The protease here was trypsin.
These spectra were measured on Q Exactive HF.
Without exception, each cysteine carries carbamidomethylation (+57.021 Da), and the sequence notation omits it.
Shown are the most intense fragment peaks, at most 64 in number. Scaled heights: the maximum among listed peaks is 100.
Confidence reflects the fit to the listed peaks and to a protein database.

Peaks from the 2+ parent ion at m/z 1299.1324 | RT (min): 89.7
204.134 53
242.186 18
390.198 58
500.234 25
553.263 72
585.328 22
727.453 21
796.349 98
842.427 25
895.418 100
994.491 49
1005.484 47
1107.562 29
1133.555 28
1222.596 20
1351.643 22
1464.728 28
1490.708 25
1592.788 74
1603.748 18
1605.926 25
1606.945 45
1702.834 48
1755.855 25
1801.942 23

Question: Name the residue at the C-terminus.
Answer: K (lysine).

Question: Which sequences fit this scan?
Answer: IKLDDEQYGALEDLVVNEYGEGK (high)

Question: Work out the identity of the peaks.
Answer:
204.134 → y2 +GK
390.198 → y4 +GE
553.263 → y5 +Y
796.349 → y7 +NE
895.418 → y8 +V
994.491 → y9 +V
1107.562 → y10 +L
1222.596 → y11 +D
1351.643 → y12 +E
1464.728 → y13 +L
1592.788 → y15 +GA
1755.855 → y16 +Y
242.186 → b2 +IK
585.328 → b5 +LDD
842.427 → b7 +EQ
1005.484 → b8 +Y
1133.555 → b10 +GA
1490.708 → b13 +LED
1702.834 → b15 +LV
1801.942 → b16 +V

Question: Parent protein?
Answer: Glycine betaine ABC transporter substrate-binding protein (F6W70_16165, A0AAD3WZC9, Microbacterium maritypicum), residues 257 to 279; the same sequence is also encoded elsewhere (other genes: 2).